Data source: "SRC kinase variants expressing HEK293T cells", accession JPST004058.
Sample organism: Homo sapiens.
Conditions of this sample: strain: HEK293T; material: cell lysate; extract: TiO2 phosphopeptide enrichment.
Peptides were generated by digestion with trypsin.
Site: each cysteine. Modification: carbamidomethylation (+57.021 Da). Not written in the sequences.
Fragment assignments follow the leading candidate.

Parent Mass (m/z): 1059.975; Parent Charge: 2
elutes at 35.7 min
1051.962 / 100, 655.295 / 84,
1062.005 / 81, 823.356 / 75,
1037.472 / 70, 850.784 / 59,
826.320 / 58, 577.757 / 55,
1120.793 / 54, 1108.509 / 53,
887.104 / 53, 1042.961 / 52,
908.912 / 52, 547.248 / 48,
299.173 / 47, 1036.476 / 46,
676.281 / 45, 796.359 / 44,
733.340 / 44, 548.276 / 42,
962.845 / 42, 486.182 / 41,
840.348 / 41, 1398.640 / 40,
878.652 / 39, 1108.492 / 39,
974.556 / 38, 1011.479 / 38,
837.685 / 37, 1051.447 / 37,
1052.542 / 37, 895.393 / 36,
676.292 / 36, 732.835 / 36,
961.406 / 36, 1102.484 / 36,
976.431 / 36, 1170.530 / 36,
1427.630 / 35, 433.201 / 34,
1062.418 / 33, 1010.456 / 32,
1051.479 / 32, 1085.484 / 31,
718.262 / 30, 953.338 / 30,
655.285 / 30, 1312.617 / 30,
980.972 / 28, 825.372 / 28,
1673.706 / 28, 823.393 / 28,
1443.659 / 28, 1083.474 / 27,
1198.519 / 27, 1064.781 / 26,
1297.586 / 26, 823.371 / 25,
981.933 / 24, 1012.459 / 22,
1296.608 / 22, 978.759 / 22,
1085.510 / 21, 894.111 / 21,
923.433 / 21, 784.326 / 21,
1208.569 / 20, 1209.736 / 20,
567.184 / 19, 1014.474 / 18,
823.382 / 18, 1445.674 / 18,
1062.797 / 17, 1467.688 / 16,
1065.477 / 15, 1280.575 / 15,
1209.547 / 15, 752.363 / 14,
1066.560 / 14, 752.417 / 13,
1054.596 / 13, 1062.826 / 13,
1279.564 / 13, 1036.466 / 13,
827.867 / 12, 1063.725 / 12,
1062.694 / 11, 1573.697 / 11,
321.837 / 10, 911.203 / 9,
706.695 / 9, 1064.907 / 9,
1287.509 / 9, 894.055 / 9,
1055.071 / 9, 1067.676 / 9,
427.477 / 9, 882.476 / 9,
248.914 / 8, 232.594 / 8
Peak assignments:
y3 +EER 433.201
y4 +N 547.248
y5 +E 676.292
y6 +F 823.356
y8 +NV 1036.466
y10 +TA 1208.569
y12(2+) +QQ 732.835
b3 +AVQ 299.173
b5 +LY[Phospho] 655.285
b8 +QQT 1012.459
b9 +A 1083.474
b11 +NV 1296.608
b12 +F 1443.659
b9-18 1065.477
b11-17 1279.564
parent-17(2+) 1051.479
y12(2+) M+1 733.340
b11-17 M+1 1280.575
Leading candidate: AVQLY[Phospho]QQTANVFENEER 99%
Modified residues: phosphorylation on Y5
Theoretical neutral mass: 2117.9419 Da
Share of listed intensity explained: 18%
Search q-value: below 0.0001
From protein: Gamma-soluble NSF attachment protein (NAPG, Q99747)
Protein's organism: Homo sapiens
Order not fixed by the main ion series: A1-Q3, L4-Y5, N10-V11, E15-R17